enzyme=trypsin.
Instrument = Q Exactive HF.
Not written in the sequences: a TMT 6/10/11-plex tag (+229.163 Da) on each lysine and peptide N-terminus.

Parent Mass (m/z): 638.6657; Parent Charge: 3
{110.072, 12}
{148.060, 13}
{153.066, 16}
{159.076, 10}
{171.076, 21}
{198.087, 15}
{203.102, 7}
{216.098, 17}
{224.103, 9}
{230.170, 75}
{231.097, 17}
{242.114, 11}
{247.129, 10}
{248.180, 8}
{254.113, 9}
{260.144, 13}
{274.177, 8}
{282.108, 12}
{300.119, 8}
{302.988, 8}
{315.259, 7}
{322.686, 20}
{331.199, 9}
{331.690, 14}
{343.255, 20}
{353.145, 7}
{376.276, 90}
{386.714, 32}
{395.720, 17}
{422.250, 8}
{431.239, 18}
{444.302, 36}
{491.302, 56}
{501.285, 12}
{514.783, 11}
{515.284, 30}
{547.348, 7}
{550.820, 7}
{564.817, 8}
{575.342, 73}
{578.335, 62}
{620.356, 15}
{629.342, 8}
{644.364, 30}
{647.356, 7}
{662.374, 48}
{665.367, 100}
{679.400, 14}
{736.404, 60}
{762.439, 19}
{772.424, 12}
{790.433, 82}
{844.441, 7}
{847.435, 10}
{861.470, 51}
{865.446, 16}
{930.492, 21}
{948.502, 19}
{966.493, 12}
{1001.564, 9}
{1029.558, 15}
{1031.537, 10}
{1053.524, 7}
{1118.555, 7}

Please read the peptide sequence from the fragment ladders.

Precursor neutral mass is 1912.975 Da (m/z 638.6657, charge state 3+).

The y series goes from the C-terminus, and its starting value is water plus a proton (19.018):
y1 376.276: +357.258 = K(+229.16)
y2 491.302: +115.026 = D
y3 578.335: +87.033 = S
y4 665.367: +87.032 = S
y5 736.404: +71.037 = A
y6 865.446: +129.042 = E
y7 966.493: +101.047 = T
y8 1053.524: +87.031 = S
Last y -> MH+ (whole peptide): 860.46 = a stretch of undetermined residues

b-ion ladder, read starting at the N-terminus, from a single proton (1.007):
b1 343.255: +342.248 = L/I with the terminal +229.16
b2 444.302: +101.047 = T
b3 575.342: +131.040 = M
b4 662.374: +87.032 = S
b5 790.433: +128.059 = Q
b6 861.470: +71.037 = A
b7 948.502: +87.032 = S

Match = LTMSQASTEASSDK, mass (calc.) = 1912.982 Da. These steps cannot tell L from I.

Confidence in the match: 0.99
Explained peaks: 159.076 = internal AS, 198.087 = internal SQ-18, 203.102 = internal TE-28, 216.098 = internal SQ, 230.170 = cleaved tag, 231.097 = internal TE, 315.259 = a1, 343.255 = b1, 376.276 = y1, 444.302 = b2, 491.302 = y2, 547.348 = a3, 575.342 = b3, 578.335 = y3, 644.364 = b4-18, 647.356 = y4-18, 662.374 = b4, 665.367 = y4, 736.404 = y5, 762.439 = a5, 772.424 = b5-18, 790.433 = b5, 844.441 = b6-17, 847.435 = y6-18, 861.470 = b6, 865.446 = y6, 930.492 = b7-18, 948.502 = b7, 966.493 = y7, 1031.537 = b8-18, 1053.524 = y8